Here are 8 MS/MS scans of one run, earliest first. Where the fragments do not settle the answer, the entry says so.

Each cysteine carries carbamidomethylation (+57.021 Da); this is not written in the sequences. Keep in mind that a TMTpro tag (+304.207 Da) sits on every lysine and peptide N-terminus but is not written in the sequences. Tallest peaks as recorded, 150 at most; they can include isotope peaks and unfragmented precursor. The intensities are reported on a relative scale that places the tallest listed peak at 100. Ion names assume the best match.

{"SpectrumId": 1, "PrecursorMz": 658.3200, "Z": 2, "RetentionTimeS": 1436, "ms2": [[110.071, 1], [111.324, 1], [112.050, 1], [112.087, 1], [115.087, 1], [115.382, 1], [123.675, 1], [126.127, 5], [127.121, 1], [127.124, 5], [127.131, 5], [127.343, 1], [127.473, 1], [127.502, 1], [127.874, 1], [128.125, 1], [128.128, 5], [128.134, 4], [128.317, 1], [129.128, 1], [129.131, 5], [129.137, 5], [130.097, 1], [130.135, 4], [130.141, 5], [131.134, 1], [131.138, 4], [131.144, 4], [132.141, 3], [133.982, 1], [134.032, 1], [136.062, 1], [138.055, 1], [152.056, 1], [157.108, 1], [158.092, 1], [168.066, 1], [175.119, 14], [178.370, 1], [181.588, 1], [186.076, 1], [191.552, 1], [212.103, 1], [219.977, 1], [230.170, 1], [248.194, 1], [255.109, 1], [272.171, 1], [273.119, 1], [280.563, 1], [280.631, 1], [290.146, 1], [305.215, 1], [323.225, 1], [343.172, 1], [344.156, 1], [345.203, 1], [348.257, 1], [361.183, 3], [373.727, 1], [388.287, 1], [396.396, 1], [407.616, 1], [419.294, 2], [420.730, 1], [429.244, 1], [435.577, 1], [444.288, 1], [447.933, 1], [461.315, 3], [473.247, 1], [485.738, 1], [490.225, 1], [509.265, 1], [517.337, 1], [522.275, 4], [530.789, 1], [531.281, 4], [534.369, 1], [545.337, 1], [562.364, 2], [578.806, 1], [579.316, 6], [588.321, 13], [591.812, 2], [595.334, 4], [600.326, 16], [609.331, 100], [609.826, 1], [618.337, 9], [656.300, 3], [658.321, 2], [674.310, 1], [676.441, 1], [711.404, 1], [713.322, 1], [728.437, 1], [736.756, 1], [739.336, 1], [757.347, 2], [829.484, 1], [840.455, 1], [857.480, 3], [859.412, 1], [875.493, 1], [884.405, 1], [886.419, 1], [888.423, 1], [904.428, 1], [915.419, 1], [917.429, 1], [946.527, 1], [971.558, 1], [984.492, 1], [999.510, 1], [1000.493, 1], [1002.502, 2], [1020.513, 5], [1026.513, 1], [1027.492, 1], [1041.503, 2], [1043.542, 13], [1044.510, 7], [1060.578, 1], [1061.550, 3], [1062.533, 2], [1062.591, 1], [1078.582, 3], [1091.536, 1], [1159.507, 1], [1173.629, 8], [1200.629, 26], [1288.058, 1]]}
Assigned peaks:
112.087 → R-NH3 immonium
126.127 → reporter
127.121 → reporter
127.124 → reporter
127.131 → reporter
128.125 → reporter
128.128 → reporter
128.134 → reporter
129.128 → reporter
129.131 → reporter
129.137 → reporter
130.135 → reporter
130.141 → reporter
131.134 → reporter
131.138 → reporter
131.144 → reporter
132.141 → reporter
157.108 → y1-H2O
158.092 → y1-NH3
175.119 → y1
273.119 → y2-NH3
290.146 → y2
305.215 → intact tag
343.172 → y3-H2O
344.156 → y3-NH3
361.183 → y3
429.244 → b5-H3PO4++
461.315 → b1
490.225 → y4
522.275 → b7-H3PO4++
534.369 → a2
545.337 → b2-NH3
562.364 → b2
609.331 → parent-H3PO4++
656.300 → y6-H3PO4
658.321 → parent++
728.437 → b4-H3PO4
757.347 → y7-H3PO4
857.480 → b5-H3PO4
1043.542 → b7-H3PO4
Peptide matches:
1. RTPS(ph)EADR [99%]

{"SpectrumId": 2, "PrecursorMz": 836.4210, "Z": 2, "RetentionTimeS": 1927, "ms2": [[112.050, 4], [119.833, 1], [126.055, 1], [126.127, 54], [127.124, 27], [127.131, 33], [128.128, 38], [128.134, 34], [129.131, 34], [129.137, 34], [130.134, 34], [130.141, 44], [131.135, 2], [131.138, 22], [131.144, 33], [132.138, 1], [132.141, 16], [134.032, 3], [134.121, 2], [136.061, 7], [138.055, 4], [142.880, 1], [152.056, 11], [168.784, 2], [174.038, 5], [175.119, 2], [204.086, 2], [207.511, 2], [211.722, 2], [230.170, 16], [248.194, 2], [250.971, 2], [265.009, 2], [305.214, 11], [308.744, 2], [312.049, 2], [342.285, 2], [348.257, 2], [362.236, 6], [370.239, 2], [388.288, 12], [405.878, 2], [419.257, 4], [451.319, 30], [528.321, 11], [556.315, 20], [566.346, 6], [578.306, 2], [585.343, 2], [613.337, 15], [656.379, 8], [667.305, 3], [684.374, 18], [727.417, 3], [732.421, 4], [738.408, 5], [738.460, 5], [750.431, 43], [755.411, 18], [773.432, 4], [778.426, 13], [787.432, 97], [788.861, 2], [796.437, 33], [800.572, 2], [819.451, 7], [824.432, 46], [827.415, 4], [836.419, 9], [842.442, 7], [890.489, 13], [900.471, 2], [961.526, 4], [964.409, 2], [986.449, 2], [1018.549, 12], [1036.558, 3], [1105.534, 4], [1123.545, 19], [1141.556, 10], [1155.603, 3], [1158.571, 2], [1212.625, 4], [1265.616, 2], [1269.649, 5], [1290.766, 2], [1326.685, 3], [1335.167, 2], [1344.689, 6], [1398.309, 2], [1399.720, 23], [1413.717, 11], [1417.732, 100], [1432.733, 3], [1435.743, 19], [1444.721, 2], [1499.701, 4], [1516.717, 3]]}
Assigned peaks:
126.127 → reporter
127.124 → reporter
127.131 → reporter
128.128 → reporter
128.134 → reporter
129.131 → reporter
129.137 → reporter
130.134 → reporter
130.141 → reporter
131.135 → reporter
131.138 → reporter
131.144 → reporter
132.138 → reporter
132.141 → reporter
305.214 → intact tag
362.236 → b1
419.257 → b2
451.319 → y1
528.321 → a3
556.315 → b3
566.346 → y2
578.306 → y9-H3PO4++
585.343 → a4
613.337 → b4
656.379 → a5
684.374 → b5
727.417 → a6
732.421 → y4-H2O
750.431 → y4
755.411 → b6
787.432 → parent-H3PO4++
819.451 → y5-H3PO4
824.432 → b7-H3PO4
827.415 → parent-H2O++
836.419 → parent++
890.489 → y6-H3PO4
961.526 → y7-H3PO4
1018.549 → y8-H3PO4
1123.545 → b10-H3PO4
1155.603 → y9-H3PO4
1212.625 → y10-H3PO4
Peptide matches:
1. GGHGAAS(ph)PSDK [98%]

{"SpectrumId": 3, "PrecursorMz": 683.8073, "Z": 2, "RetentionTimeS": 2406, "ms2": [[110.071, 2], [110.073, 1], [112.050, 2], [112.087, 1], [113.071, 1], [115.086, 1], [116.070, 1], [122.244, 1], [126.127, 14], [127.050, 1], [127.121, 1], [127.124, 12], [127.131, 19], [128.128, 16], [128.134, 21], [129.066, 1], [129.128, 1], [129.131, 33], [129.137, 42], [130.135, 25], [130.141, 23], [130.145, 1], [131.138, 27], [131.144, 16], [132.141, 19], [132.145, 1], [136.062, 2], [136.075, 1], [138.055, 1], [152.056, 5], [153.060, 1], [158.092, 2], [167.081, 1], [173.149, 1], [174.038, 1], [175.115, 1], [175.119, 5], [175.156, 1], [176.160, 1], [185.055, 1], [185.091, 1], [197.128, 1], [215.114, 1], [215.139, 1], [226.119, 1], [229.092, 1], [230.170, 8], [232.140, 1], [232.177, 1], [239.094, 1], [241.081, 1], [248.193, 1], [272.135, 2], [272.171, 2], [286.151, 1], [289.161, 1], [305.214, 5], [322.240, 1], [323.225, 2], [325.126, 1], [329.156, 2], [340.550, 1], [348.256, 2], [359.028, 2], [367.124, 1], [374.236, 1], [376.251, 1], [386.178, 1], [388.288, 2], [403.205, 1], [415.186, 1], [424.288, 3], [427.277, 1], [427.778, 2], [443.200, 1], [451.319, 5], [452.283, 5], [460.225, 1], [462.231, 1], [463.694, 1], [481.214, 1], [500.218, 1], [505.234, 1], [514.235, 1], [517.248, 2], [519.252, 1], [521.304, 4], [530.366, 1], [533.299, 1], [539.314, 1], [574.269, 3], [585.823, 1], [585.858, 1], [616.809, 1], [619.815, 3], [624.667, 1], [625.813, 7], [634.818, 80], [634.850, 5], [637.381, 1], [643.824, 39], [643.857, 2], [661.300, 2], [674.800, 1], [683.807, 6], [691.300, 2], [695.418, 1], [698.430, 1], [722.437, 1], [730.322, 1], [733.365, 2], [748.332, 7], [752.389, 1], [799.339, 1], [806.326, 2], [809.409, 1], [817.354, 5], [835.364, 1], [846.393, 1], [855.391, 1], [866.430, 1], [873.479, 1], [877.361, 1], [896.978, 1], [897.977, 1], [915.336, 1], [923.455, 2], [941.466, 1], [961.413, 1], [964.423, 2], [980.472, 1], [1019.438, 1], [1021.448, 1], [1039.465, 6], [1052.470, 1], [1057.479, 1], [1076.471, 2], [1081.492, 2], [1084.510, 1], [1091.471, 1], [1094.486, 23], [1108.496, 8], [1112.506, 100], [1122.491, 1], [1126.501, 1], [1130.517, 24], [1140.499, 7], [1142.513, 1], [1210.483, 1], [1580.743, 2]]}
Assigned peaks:
112.087 → R-NH3 immonium
126.127 → reporter
127.121 → reporter
127.124 → reporter
127.131 → reporter
128.128 → reporter
128.134 → reporter
129.128 → reporter
129.131 → reporter
129.137 → reporter
130.135 → reporter
130.141 → reporter
130.145 → reporter
131.138 → reporter
131.144 → reporter
132.141 → reporter
132.145 → reporter
158.092 → y1-NH3
175.119 → y1
215.114 → y2-NH3
229.092 → internal GGGG
232.140 → y2
272.135 → y3-NH3
289.161 → y3
305.214 → intact tag
329.156 → y4-NH3
386.178 → y5-NH3
403.205 → y5
424.288 → a1
443.200 → y6-NH3
452.283 → b1
460.225 → y6
500.218 → y7-NH3
517.248 → y7
521.304 → b2-H3PO4
574.269 → y8
634.818 → parent-H3PO4++
661.300 → y9
674.800 → parent-H2O++
683.807 → parent++
730.322 → y10-H2O
748.332 → y10
752.389 → b5-H3PO4
809.409 → b6-H3PO4
817.354 → y11-H3PO4
866.430 → b7-H3PO4
915.336 → y11
923.455 → b8-H3PO4
980.472 → b9-H3PO4
Peptide matches:
1. FS(ph)SSGGGGGGGR [98%]
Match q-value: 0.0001

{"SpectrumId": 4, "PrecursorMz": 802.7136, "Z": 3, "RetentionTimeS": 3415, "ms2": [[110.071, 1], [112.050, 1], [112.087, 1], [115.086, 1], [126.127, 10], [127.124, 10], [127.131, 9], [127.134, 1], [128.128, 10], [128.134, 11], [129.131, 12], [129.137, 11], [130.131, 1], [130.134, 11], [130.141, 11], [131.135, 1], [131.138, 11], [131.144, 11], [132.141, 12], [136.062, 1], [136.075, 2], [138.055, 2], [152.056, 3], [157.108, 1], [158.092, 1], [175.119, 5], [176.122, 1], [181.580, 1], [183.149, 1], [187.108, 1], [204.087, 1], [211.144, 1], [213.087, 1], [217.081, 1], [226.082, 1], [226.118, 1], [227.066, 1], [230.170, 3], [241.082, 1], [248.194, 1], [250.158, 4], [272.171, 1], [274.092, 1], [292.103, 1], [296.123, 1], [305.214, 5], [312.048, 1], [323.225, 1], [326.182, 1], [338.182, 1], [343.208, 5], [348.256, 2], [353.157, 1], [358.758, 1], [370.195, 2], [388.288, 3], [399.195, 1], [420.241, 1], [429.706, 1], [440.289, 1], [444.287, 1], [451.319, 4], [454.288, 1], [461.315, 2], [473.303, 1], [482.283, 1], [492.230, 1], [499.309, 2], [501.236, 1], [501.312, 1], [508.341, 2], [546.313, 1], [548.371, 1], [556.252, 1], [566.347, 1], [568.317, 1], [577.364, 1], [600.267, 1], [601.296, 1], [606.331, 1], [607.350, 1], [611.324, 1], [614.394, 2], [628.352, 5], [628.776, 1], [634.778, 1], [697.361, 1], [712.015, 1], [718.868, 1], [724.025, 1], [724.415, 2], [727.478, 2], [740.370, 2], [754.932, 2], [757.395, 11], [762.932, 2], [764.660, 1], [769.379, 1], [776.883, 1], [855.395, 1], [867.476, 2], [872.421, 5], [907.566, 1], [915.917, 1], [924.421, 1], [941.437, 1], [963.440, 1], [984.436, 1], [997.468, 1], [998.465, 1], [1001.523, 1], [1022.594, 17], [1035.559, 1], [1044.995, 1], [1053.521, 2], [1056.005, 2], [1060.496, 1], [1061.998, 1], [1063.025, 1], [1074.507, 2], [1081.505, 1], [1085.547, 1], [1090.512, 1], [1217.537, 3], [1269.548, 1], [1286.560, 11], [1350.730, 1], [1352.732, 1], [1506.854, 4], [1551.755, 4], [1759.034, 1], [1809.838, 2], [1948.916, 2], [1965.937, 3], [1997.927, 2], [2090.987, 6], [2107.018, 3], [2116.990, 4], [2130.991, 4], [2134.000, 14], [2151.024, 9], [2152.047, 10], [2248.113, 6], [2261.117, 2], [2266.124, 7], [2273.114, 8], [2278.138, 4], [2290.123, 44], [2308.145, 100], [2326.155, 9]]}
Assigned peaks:
112.087 → R-NH3 immonium
126.127 → reporter
127.124 → reporter
127.131 → reporter
127.134 → reporter
128.128 → reporter
128.134 → reporter
129.131 → reporter
129.137 → reporter
130.131 → reporter
130.134 → reporter
130.141 → reporter
131.135 → reporter
131.138 → reporter
131.144 → reporter
132.141 → reporter
136.075 → Y immonium
157.108 → y1-H2O
158.092 → y1-NH3
175.119 → y1
176.122 → y1 isotope
250.158 → y4++
305.214 → intact tag
326.182 → y3-NH3
343.208 → y3
370.195 → y6-H2O++
454.288 → b5++
461.315 → b1
482.283 → y4-NH3
492.230 → y8-H2O++
499.309 → y4
501.236 → y8++
501.312 → b2-NH3
546.313 → b7-H3PO4++
600.267 → y10-H2O++
611.324 → y5-NH3
614.394 → b3-NH3
628.352 → y5
718.868 → b10-H3PO4++
727.478 → b4-NH3
740.370 → y6-NH3
757.395 → y6
855.395 → y7-NH3
872.421 → y7
907.566 → b5
924.421 → y16-H3PO4++
984.436 → y8-NH3
1022.594 → b6
1217.537 → y10
1286.560 → y11-H3PO4
1551.755 → b11-H3PO4
1809.838 → b13-H3PO4
1965.937 → b14-H3PO4
Peptide matches:
1. RGLLYDS(ph)SEEDEERPAR [85%]
2. RGLLYDSS(ph)EEDEERPAR [10%]
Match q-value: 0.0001

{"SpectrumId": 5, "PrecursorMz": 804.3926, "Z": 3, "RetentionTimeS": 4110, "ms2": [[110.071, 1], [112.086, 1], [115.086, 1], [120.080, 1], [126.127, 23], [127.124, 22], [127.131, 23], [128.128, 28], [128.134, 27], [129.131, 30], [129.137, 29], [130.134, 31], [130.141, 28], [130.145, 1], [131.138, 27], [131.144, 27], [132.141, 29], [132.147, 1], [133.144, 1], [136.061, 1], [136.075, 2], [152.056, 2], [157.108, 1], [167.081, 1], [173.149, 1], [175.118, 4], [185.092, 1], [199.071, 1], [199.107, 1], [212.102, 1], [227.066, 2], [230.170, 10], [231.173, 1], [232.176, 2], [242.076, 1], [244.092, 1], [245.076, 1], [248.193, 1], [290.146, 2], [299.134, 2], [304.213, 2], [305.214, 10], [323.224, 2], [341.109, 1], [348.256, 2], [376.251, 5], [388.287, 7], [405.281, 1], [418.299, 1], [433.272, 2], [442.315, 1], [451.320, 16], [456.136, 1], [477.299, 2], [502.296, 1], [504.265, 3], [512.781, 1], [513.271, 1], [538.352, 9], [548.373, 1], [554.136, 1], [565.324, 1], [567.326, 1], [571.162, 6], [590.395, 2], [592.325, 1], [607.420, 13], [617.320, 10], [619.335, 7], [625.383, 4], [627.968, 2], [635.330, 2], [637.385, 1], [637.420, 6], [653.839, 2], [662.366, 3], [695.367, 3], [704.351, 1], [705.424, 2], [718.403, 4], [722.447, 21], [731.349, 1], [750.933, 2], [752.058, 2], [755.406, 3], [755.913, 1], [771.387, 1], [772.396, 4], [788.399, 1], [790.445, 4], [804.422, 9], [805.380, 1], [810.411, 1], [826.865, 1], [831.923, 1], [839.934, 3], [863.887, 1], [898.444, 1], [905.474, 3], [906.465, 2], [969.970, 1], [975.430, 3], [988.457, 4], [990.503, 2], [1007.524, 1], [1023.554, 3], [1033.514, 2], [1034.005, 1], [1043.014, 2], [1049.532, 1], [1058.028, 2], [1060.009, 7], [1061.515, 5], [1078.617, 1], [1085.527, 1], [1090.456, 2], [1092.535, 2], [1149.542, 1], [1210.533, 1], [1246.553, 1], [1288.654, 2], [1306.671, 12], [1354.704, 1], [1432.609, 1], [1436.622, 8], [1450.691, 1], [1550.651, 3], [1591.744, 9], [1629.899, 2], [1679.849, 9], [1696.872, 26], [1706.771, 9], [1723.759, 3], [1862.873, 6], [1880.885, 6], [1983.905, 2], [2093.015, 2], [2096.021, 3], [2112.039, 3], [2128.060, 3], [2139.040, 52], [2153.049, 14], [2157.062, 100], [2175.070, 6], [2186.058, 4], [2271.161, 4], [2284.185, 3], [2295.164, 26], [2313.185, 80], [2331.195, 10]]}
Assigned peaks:
112.086 → R-NH3 immonium
120.080 → F immonium
126.127 → reporter
127.124 → reporter
127.131 → reporter
128.128 → reporter
128.134 → reporter
129.131 → reporter
129.137 → reporter
130.134 → reporter
130.141 → reporter
130.145 → reporter
131.138 → reporter
131.144 → reporter
132.141 → reporter
132.147 → reporter
133.144 → reporter
304.213 → y2++
305.214 → intact tag
348.256 → a1
376.251 → b1
405.281 → a2
433.272 → b2
451.320 → y1
502.296 → b3-H2O
504.265 → b7-H3PO4++
590.395 → y2-NH3
607.420 → y2
617.320 → b4-H2O
635.330 → b4
653.839 → y8++
704.351 → b5-H3PO4
705.424 → y3-NH3
722.447 → y3
839.934 → y11-H3PO4++
1007.524 → b7-H3PO4
1023.554 → y5
1288.654 → y8-H2O
1306.671 → y8
1591.744 → b12-H3PO4
1706.771 → b13-H3PO4
1862.873 → b14-H3PO4
Peptide matches:
1. AGSDS(ph)FRPGEWDDRK [55%]
2. AGS(ph)DSFRPGEWDDRK [40%]

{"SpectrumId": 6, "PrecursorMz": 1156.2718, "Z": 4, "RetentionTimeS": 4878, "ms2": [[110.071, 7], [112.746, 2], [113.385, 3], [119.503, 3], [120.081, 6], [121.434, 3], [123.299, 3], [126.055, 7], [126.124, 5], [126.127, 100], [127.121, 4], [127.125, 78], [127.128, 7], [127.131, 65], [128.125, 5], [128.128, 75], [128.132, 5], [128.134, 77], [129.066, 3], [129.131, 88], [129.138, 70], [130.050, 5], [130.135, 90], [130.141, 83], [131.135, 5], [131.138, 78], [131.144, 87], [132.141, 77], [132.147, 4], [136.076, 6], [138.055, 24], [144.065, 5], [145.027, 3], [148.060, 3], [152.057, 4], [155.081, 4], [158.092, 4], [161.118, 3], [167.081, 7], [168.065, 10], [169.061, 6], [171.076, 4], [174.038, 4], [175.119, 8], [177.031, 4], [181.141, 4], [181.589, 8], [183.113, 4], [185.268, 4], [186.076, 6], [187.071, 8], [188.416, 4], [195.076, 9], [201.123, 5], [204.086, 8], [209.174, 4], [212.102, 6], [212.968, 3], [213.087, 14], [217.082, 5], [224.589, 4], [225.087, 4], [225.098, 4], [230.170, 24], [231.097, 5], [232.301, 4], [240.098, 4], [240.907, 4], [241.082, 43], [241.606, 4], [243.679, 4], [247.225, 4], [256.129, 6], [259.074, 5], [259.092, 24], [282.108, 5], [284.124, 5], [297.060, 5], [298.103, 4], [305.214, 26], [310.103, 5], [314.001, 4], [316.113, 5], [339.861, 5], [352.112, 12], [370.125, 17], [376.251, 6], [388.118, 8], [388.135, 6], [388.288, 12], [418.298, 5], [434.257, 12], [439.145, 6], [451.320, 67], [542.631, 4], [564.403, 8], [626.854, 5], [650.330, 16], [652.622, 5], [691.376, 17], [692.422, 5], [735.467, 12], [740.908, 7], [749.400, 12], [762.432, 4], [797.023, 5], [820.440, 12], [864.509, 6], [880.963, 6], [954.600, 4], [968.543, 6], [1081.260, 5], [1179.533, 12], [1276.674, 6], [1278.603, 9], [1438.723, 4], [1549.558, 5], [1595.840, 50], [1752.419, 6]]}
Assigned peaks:
126.124 → reporter
126.127 → reporter
127.121 → reporter
127.125 → reporter
127.128 → reporter
127.131 → reporter
128.125 → reporter
128.128 → reporter
128.132 → reporter
128.134 → reporter
129.131 → reporter
129.138 → reporter
130.135 → reporter
130.141 → reporter
131.135 → reporter
131.138 → reporter
131.144 → reporter
132.141 → reporter
132.147 → reporter
136.076 → Y immonium
298.103 → internal EEG-H2O
305.214 → intact tag
316.113 → internal EEG
370.125 → internal EEE-H2O
388.135 → internal EEE
434.257 → b1
451.320 → y1
564.403 → y2
626.854 → b5++
691.376 → b6++
735.467 → y4
740.908 → b7++
864.509 → y5
1595.840 → b8
Peptide matches:
1. EKQEEEVDYES(ph)EEEGEEEEEEEVQEEGNIK [55%]
2. EKQEEEVDY(ph)ESEEEGEEEEEEEVQEEGNIK [30%]

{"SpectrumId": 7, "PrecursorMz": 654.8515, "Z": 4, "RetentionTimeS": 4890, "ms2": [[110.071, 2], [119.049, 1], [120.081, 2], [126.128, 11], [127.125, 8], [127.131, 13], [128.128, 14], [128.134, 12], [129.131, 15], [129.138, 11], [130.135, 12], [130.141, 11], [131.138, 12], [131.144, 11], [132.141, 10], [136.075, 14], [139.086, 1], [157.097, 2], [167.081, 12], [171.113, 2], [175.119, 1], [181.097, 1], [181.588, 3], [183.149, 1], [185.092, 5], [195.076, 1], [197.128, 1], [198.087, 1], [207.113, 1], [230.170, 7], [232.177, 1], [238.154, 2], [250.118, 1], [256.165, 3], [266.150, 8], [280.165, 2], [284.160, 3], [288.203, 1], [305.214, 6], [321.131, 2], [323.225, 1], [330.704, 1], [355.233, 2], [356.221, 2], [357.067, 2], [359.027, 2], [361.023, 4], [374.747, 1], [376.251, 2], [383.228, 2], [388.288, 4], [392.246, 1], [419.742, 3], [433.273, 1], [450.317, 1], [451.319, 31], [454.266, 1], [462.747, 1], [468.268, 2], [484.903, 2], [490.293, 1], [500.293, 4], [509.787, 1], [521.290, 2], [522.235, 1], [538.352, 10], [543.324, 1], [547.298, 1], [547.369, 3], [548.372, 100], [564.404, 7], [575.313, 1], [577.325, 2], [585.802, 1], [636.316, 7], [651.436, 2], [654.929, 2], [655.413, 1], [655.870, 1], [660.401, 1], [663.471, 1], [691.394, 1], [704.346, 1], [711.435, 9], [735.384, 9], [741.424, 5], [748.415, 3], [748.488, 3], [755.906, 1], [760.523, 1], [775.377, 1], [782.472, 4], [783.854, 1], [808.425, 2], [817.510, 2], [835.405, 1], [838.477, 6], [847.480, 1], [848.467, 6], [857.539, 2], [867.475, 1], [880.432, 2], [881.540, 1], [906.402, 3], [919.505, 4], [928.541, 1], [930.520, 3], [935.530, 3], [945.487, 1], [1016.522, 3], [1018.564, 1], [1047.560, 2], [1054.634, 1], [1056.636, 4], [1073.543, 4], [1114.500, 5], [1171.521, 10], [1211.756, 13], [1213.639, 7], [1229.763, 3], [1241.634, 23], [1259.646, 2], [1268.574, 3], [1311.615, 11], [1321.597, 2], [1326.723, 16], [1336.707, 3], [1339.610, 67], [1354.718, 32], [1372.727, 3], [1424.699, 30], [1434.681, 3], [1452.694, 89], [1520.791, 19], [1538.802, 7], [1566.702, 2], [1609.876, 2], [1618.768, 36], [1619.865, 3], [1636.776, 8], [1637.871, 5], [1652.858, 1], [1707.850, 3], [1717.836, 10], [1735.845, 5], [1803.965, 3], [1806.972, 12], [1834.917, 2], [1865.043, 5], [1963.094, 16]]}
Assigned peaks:
110.071 → H immonium
126.128 → reporter
127.125 → reporter
127.131 → reporter
128.128 → reporter
128.134 → reporter
129.131 → reporter
129.138 → reporter
130.135 → reporter
130.141 → reporter
131.138 → reporter
131.144 → reporter
132.141 → reporter
136.075 → Y immonium
157.097 → internal PS-CO
167.081 → internal PS-H2O
171.113 → internal VA
185.092 → internal PS
266.150 → internal PSV-H2O
284.160 → internal PSV
305.214 → intact tag
356.221 → y3++
383.228 → y4-NH3++
451.319 → y1
454.266 → internal PSVVA
484.903 → b10+++
522.235 → b5++
548.372 → y2
585.802 → b8-H3PO4++
711.435 → y3
775.377 → b11++
782.472 → y4
808.425 → b4-H3PO4
847.480 → y14-NH3++
881.540 → y5
906.402 → b4
945.487 → b5-H3PO4
1016.522 → b6-H3PO4
1073.543 → b7-H3PO4
1114.500 → b6
1171.521 → b7
1241.634 → b9-H3PO4
1268.574 → b8
1311.615 → a9
1321.597 → b9-H2O
1339.610 → b9
1354.718 → b10-H3PO4
1424.699 → a10
1434.681 → b10-H2O
1452.694 → b10
1538.802 → b12-H3PO4
1618.768 → b12-H2O
1636.776 → b12
1637.871 → b13-H3PO4
1707.850 → a13
1717.836 → b13-H2O
1735.845 → b13
1834.917 → b14
Peptide matches:
1. RYS(ph)DHAGPAIPSVVAYPK [99%]

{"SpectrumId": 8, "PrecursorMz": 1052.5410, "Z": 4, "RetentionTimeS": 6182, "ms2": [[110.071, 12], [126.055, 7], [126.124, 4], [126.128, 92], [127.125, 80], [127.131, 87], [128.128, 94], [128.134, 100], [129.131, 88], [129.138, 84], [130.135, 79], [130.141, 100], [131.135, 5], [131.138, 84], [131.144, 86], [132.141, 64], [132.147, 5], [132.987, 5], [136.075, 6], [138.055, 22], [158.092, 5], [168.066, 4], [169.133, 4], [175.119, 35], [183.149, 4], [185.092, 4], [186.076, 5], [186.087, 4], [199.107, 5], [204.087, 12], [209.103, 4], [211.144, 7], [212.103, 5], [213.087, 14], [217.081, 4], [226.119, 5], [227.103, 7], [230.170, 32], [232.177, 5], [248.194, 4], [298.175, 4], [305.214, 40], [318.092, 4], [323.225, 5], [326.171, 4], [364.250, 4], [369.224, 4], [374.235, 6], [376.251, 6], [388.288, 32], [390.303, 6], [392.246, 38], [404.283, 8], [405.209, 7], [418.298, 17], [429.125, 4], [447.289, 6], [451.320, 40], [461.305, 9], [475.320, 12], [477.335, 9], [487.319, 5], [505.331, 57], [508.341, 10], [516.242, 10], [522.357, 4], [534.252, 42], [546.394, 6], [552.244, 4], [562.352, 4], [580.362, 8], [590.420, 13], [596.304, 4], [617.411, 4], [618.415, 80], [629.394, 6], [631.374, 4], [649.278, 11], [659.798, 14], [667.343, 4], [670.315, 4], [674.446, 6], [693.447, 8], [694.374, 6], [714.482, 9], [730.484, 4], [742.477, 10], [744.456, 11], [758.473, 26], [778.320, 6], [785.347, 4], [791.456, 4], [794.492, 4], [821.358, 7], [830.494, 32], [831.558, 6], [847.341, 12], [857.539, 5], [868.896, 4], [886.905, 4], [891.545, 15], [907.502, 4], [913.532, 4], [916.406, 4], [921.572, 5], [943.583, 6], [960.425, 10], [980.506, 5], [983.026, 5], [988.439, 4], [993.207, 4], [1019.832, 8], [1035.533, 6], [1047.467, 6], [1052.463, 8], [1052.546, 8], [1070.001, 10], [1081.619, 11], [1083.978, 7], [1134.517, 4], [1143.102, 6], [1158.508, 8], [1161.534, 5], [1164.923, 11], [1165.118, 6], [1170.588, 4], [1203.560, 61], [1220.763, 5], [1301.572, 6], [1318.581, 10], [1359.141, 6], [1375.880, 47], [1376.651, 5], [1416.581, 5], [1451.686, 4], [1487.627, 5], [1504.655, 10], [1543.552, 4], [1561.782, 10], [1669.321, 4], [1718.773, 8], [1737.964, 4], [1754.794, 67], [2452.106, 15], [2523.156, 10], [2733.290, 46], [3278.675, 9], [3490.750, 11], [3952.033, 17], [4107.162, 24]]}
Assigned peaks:
110.071 → H immonium
126.124 → reporter
126.128 → reporter
127.125 → reporter
127.131 → reporter
128.128 → reporter
128.134 → reporter
129.131 → reporter
129.138 → reporter
130.135 → reporter
130.141 → reporter
131.135 → reporter
131.138 → reporter
131.144 → reporter
132.141 → reporter
132.147 → reporter
158.092 → y1-NH3
175.119 → y1
183.149 → internal IP-CO
185.092 → internal PD-CO
186.087 → internal GQ
209.103 → internal HA
211.144 → internal IP
213.087 → internal PD
305.214 → intact tag
318.092 → internal DDS
326.171 → internal IPD
364.250 → a1
392.246 → b1
405.209 → y3
477.335 → a2
487.319 → b2-H2O
505.331 → b2
516.242 → y4-H2O
534.252 → y4
546.394 → internal IK
590.420 → a3
596.304 → internal PLAGQE
618.415 → b3
649.278 → y5
659.798 → y11-H3PO4++
714.482 → internal KPLA
758.473 → internal PDIK
778.320 → y6
821.358 → y14-H3PO4++
830.494 → b5
847.341 → y7-H3PO4
857.539 → b11++
921.572 → b12++
943.583 → b6
960.425 → y8-H3PO4
1052.546 → parent++++
1070.001 → y19-H3PO4++
1134.517 → y20-H3PO4++
1203.560 → y10-H3PO4
1318.581 → y11-H3PO4
1375.880 → b7
1504.655 → y13-H3PO4
1754.794 → y15-H3PO4
Peptide matches:
1. SLIPDIKPLAGQEAVVDLHADDSRIS(ph)EDETER [95%]

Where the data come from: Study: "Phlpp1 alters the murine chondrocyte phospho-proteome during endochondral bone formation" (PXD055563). Organism: Mus musculus. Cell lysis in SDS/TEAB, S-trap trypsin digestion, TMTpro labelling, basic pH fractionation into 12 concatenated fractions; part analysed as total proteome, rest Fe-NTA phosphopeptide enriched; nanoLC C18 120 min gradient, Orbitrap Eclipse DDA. Recorded for this sample: material: chondrocytes; extract: phosphopeptide enriched (Fe-NTA); fraction: 05. Enzyme: trypsin.